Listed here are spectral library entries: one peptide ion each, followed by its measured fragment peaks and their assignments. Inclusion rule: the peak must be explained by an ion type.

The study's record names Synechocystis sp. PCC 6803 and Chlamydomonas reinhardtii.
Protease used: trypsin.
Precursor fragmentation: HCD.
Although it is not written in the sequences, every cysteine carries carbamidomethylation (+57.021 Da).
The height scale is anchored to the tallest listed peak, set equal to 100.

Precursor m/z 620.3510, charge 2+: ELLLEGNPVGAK
197.13, 28 <internal PV>
215.14, 42 <a2>
243.13, 100 <b2>
275.17, 29 <y3>
356.22, 42 <b3>
471.29, 63 <y5>
642.35, 85 <y7>
771.40, 83 <y8>
884.48, 78 <y9>
997.56, 36 <y10>
How sure: 0.99